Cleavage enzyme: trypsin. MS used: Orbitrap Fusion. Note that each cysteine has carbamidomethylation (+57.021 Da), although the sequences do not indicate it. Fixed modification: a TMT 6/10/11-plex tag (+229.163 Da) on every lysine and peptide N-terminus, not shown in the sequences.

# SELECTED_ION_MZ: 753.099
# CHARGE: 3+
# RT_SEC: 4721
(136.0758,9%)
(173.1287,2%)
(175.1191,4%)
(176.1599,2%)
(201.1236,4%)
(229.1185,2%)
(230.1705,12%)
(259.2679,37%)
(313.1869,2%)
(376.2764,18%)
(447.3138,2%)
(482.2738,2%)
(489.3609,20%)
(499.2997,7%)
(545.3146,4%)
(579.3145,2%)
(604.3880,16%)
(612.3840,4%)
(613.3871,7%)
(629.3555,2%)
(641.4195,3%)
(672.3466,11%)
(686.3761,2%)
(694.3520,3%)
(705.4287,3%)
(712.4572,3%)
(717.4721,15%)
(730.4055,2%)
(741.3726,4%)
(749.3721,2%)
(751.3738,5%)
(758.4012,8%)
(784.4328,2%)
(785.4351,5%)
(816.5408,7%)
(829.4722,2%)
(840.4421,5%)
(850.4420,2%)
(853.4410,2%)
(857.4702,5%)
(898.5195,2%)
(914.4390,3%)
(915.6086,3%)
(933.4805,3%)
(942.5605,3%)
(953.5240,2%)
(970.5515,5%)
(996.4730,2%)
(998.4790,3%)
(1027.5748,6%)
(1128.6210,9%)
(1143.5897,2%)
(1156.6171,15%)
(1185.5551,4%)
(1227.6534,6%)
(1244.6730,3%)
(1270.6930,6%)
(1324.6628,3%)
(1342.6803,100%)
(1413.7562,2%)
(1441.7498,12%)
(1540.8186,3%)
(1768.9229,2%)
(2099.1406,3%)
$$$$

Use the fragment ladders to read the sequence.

The precursor m/z of 753.099 at charge 3+ translates to a neutral mass of 2256.275 Da.

y series, C-terminal end first, starting from the mass of water plus a proton (19.018):
y1 376.2764: +357.2586 = K(+229.16)
y2 489.3609: +113.0845 = L/I
y3 604.3880: +115.0271 = D
y4 717.4721: +113.0841 = L/I
y5 816.5408: +99.0687 = V
y6 915.6086: +99.0678 = V
From the final y ion to the whole peptide (MH+): 1341.67 = residues not identified by this step

The b ions, taken from the N-terminus, build up from a proton (1.007):
b 629.3555: +628.3482 = residues not identified by this step
b 758.4012: +129.0457 = E
b 857.4702: +99.0690 = V
b 970.5515: +113.0813 = L/I
b 1027.5748: +57.0233 = G
b 1156.6171: +129.0423 = E
b 1227.6534: +71.0363 = A
b 1342.6803: +115.0269 = D
b 1441.7498: +99.0695 = V
b 1540.8186: +99.0688 = V
b 1768.9229: +228.1043 = a gap that may be D + L/I, or E + V, or M + P, or N + N (this step gives no order)
Delta mass, final b ion to full peptide (MH+ minus water): 470.35 = a gap that may be K(+229.16) + L/I (this step gives no order)

These singly charged ions give only part of the sequence: <gap 628.3482>EVLGEADVVLDLK. L = Leu or Ile.

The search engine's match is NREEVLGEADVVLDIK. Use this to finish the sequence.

628.3482 Da is [TMT6plex]-NRE, whose residues add up to 628.350.
The peptide's calculated mass is 2256.273 Da.

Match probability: 99%
Explained peaks: y1 = 376.28, y2 = 489.36, y3 = 604.39, y4 = 717.47, y5 = 816.54, y6 = 915.61, b3 = 629.36, b4 = 758.40, b5 = 857.47, b6 = 970.55, b7 = 1027.57, b8 = 1156.62, b9 = 1227.65, b10 = 1342.68, b11 = 1441.75, b12 = 1540.82, b14 = 1768.92, b4-NH3 = 741.37, b5-NH3 = 840.44, b6-NH3 = 953.52, b10-H2O = 1324.66, a4 = 730.41, a5 = 829.47, a6 = 942.56, a8 = 1128.62, a11 = 1413.76, int. EV-CO = 201.12, int. EV = 229.12, whole tag = 230.17
Probably mixed in: LSDM[Oxidation]GYTVEDLGDIPINR (3+), giving y1 = 175.12, y4 = 499.30, b3 = 545.31, y5 = 612.38, b5 = 749.37, y7 = 784.43